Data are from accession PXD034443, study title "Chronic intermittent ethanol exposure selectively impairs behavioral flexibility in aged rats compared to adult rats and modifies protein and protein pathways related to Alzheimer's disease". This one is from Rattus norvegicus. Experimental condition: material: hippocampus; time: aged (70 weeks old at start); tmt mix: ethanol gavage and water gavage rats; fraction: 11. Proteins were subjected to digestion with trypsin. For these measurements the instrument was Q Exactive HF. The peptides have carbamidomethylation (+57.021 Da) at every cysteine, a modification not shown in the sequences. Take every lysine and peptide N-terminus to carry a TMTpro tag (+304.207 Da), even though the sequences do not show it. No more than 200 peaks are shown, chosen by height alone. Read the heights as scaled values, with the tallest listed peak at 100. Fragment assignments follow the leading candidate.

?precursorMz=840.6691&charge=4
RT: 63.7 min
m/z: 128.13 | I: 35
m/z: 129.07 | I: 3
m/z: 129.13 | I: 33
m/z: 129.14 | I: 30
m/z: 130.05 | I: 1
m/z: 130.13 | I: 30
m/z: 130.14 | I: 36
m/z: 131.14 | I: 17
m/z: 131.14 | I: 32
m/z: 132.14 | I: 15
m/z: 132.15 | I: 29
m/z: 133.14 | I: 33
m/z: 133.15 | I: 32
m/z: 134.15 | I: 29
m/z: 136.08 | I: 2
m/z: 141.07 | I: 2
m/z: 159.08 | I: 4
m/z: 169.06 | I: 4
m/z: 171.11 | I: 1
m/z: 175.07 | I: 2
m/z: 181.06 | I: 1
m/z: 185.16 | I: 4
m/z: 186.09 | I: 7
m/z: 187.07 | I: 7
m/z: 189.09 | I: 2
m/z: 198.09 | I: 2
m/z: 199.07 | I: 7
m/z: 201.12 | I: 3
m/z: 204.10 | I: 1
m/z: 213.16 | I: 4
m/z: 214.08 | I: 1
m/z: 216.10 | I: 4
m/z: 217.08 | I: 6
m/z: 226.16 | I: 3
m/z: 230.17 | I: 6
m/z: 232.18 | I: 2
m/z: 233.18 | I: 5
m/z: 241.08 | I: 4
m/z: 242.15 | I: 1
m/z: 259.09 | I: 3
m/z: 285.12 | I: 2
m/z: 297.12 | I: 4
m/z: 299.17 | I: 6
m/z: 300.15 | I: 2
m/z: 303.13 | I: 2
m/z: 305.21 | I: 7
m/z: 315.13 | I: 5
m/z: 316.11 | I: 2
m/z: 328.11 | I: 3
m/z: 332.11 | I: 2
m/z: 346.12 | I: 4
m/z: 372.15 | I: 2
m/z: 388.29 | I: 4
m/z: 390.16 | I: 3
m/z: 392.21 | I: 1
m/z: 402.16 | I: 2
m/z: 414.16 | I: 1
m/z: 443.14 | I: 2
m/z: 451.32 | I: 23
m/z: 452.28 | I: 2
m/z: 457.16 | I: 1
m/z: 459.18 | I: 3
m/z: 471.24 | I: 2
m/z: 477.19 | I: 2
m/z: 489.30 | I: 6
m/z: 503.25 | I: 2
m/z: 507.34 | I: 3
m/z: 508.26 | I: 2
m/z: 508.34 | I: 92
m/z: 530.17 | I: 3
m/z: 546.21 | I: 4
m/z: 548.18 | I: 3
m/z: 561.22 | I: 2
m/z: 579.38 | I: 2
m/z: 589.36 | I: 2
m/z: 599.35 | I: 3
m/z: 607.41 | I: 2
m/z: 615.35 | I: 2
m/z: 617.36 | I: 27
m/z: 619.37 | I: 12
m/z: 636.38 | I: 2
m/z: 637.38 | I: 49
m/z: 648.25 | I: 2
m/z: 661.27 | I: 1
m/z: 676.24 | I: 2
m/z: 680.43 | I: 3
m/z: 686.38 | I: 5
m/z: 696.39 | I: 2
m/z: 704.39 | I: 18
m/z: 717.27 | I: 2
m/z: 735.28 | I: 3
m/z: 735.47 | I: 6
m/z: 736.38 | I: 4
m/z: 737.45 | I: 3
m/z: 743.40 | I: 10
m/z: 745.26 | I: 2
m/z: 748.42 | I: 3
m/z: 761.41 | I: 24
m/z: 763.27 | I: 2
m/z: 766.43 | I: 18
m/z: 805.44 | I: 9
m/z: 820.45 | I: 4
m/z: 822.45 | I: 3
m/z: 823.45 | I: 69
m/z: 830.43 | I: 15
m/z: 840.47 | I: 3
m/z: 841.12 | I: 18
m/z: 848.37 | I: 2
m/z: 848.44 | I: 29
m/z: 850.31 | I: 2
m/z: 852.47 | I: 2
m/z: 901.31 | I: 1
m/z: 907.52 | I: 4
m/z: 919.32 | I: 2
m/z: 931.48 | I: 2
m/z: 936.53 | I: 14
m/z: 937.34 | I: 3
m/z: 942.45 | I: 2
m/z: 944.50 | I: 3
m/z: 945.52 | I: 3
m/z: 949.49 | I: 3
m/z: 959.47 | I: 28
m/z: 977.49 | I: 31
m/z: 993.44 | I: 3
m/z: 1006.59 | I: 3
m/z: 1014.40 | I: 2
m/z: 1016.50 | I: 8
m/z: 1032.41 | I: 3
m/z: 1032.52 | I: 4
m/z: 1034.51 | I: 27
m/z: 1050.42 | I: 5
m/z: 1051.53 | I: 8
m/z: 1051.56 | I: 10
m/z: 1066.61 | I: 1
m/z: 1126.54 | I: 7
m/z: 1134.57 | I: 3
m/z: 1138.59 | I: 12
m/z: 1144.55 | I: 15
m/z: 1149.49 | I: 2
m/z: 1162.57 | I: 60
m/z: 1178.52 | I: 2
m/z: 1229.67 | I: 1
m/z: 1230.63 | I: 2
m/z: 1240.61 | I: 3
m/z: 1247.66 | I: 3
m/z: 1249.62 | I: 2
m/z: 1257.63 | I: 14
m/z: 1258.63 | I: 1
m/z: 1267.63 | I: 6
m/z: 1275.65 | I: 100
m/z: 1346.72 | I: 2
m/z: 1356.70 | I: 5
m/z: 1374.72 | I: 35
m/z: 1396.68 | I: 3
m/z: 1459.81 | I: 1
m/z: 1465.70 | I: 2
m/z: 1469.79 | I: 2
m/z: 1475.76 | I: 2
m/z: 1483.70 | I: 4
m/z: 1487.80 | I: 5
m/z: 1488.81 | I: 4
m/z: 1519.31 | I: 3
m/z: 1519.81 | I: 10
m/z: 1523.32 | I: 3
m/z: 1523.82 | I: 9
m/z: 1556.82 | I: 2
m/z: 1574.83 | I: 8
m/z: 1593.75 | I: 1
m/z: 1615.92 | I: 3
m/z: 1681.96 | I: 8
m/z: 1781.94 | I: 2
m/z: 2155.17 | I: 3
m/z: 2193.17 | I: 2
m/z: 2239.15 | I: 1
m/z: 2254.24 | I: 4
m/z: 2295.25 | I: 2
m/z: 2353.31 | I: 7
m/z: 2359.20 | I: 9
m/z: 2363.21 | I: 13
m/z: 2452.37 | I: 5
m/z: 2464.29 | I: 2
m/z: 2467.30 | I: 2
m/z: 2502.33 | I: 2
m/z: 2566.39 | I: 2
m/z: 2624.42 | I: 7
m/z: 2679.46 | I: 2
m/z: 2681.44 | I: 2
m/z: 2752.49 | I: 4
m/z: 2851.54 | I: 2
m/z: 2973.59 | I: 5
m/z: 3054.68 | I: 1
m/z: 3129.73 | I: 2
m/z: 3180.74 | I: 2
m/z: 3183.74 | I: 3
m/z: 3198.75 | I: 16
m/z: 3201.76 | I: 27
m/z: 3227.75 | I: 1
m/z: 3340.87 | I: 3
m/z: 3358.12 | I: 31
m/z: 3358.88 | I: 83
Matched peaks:
* 128.13 = tag reporter
* 129.13 = tag reporter
* 129.14 = tag reporter
* 130.13 = tag reporter
* 130.14 = tag reporter
* 131.14 = tag reporter
* 131.14 = tag reporter
* 132.14 = tag reporter
* 132.15 = tag reporter
* 133.14 = tag reporter
* 133.15 = tag reporter
* 134.15 = tag reporter
* 159.08 = int. EG-CO
* 169.06 = int. EG-H2O
* 171.11 = int. LG
* 175.07 = int. SS
* 185.16 = int. LV-CO
* 186.09 = int. GQ
* 187.07 = int. EG
* 189.09 = int. SE-CO
* 198.09 = int. SQ-H2O
* 199.07 = int. SE-H2O
* 201.12 = int. LS
* 213.16 = int. LV
* 216.10 = int. SQ
* 217.08 = int. SE
* 226.16 = y1++
* 241.08 = int. EE-H2O
* 242.15 = int. QL
* 259.09 = int. EE
* 285.12 = int. SQS-H2O
* 297.12 = int. EGQ-H2O
* 299.17 = int. GQL
* 300.15 = int. LGE
* 303.13 = int. SQS
* 305.21 = intact tag
* 315.13 = int. EGQ
* 316.11 = int. GEE
* 328.11 = int. SEE-H2O
* 332.11 = int. ESD
* 346.12 = int. SEE
* 390.16 = int. SSSQ
* 402.16 = int. SEGQ
* 451.32 = y1+
* 489.30 = b2+
* 508.34 = y2+
* 589.36 = a3+
* 599.35 = b3-H2O+
* 617.36 = b3+
* 619.37 = y3-H2O+
* 637.38 = y3+
* 686.38 = b4-H2O+
* 704.39 = b4+
* 743.40 = b5-H2O+
* 748.42 = y4-H2O+
* 761.41 = b5+
* 766.43 = y4+
* 805.44 = y5-H2O+
* 820.45 = a6+
* 823.45 = y5+
* 830.43 = b6-H2O+
* 848.44 = b6+
* 936.53 = y6+
* 949.49 = a7+
* 959.47 = b7-H2O+
* 977.49 = b7+
* 1016.50 = b8-H2O+
* 1034.51 = b8+
* 1051.56 = y7+
* 1134.57 = a9+
* 1138.59 = y8+
* 1144.55 = b9-H2O+
* 1162.57 = b9+
* 1247.66 = a10+
* 1249.62 = y9-H2O+
* 1257.63 = b10-H2O+
* 1258.63 = b10-H2O+ isotope
* 1267.63 = y9+
* 1275.65 = b10+
* 1346.72 = a11+
* 1356.70 = b11-H2O+
* 1374.72 = b11+
* 1396.68 = y10+
* 1459.81 = a12+
* 1465.70 = y11-H2O+
* 1469.79 = b12-H2O+
* 1483.70 = y11+
* 1487.80 = b12+
* 1488.81 = b12+ isotope
* 1556.82 = b13-H2O+
* 1574.83 = b13+
* 1593.75 = y12-H2O+
Candidates, best first:
1. PSQSGSEGQLVLSSSQSEESDLGEEGK | 0.85
2. SPQSGSEGQLVLSSSQSEESDLGEEGK | 0.10
Mods: only the fixed ones; Formula: C126[13C]14H229N33[15N]4O57; Precursor error: -1.1 ppm; Explained intensity: 73%; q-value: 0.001; Organism: Rattus norvegicus; Stretches of unproven order: P1-S2, S14-Q16